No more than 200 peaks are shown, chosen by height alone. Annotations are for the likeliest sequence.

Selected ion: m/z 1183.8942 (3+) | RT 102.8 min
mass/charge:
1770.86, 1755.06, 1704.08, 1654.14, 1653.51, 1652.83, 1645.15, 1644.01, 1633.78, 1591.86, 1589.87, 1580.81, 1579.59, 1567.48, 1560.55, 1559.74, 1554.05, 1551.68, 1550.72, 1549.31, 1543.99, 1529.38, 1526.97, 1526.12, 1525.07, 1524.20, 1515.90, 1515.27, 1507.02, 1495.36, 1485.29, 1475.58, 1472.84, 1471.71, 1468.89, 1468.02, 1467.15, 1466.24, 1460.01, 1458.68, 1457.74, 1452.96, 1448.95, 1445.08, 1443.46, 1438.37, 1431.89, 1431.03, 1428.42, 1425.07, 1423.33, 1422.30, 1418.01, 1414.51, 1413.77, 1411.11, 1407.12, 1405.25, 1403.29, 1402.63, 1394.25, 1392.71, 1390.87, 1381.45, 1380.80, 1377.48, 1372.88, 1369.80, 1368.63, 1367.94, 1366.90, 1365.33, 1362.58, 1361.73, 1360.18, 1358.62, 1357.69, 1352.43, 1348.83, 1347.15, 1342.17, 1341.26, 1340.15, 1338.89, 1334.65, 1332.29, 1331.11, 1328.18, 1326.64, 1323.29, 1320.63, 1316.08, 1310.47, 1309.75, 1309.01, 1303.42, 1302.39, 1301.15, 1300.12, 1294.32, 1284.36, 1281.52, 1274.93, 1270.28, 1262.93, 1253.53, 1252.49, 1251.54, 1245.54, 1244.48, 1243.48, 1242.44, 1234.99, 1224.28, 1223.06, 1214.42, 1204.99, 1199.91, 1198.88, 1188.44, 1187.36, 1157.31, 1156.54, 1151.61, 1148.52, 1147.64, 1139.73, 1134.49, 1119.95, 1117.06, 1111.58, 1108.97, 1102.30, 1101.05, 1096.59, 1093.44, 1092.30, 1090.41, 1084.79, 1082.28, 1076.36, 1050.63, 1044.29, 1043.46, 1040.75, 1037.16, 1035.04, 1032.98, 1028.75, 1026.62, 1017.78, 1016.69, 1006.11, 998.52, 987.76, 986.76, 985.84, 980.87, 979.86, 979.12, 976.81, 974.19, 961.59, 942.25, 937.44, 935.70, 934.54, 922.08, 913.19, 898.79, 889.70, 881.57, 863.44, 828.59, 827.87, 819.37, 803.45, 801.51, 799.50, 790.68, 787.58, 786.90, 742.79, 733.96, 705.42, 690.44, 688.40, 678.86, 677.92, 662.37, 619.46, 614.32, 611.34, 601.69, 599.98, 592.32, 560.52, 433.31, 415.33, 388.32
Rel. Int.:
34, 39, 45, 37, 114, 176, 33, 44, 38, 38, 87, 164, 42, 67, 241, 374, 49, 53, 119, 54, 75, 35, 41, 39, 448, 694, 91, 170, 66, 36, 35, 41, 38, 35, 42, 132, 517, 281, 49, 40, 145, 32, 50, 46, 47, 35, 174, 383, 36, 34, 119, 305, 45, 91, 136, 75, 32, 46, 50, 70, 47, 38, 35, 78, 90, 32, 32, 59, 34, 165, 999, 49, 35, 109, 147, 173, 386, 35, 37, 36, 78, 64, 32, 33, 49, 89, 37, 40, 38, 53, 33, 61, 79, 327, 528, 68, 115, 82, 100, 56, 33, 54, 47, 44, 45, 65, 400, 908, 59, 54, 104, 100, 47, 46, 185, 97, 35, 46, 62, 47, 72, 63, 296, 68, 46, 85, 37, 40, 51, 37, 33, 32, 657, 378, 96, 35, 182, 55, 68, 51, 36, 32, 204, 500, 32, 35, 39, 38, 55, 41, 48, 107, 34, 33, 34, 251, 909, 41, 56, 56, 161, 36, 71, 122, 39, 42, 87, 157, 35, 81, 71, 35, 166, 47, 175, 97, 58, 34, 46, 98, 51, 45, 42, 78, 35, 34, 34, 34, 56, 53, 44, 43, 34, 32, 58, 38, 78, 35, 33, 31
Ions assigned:
m/z 863.44: y16^2+
m/z 898.79: y17^2+ +A
m/z 942.25: y18^2+ +S
m/z 985.84: y19^2+ +S
m/z 1043.46: y20^2+ +D
m/z 1101.05: y21^2+ +D
m/z 1223.06: y23^2+ +DE
m/z 1251.54: y24^2+ +G
m/z 1309.01: y25^2+ +D
m/z 1466.24: y28^2+ +AED
m/z 1524.20: y29^2+ +D
m/z 1102.30: y31^3+ +WA
m/z 433.31: b3 +VFW
m/z 819.37: b7
m/z 934.54: b8 +D
m/z 1380.80: b26^2+
m/z 1431.03: y27^2+ or b27^2+
m/z 935.70: b8 isotope
Match: VFWADAEDDGDEDDSSAAGIERPLVVTESVARK (0.99)
Modified residues: none; Precursor error: +1.8 ppm; Intensity explained: 29%; Bonds covered: 15 of 32; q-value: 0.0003; Observed mass: 3548.661 Da; Residues whose order the peaks leave open: V1-F2, A6-E7, D11-E12, A18-V26, T27-K33

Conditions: Biological source: Haloferax volcanii. Sample details: material: cytoplasmic extract, nickel affinity eluate; extract: His6-tag co-affinity isolation, tryptic digest. Protease: trypsin. Fragment spectra were generated by CID and measured on LTQ Orbitrap Velos. The fragment scans are low resolution (about ±0.5 m/z).